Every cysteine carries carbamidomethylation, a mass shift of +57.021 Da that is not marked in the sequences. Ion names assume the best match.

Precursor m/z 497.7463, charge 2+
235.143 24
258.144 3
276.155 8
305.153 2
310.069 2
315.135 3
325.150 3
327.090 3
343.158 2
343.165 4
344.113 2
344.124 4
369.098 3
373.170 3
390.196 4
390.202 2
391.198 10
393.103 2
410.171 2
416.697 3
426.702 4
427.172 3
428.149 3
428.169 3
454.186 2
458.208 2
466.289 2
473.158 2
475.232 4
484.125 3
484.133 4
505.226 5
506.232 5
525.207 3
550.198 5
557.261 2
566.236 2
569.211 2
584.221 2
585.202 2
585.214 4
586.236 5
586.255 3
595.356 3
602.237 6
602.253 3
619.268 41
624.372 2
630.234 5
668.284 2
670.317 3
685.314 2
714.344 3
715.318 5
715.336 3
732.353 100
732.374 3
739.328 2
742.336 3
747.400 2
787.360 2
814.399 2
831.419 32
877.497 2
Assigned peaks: 732.35 is y(6); 619.27 is y(5); 831.42 is y(7); 235.14 is a(2); 276.16 is y(2); 602.24 is y(5)-17; 505.23 is y(4); 715.32 is y(6)-17; 390.20 is y(3); 714.34 is y(6)-18; 258.14 is y(2)-18; 373.17 is y(3)-17; 814.40 is y(7)-17
Candidates, best first: {"YVLNDNEK": "99%"}
Modifications: none; Chemical formula: C43H67N11O16; Calculated mass: 993.4767 Da; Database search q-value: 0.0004; From protein: Phospholipase D-like domain-containing protein (NEF87_000212, A0ABY6HNF3); Residues: 47-54; Species: Candidatus Lokiarchaeum; Measured neutral mass: 993.478 Da; Residues the ladder does not order: E7-K8

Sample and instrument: The sample under study is from Candidatus Lokiarchaeum ossiferum. Cleaved with trypsin. Run on timsTOF HT.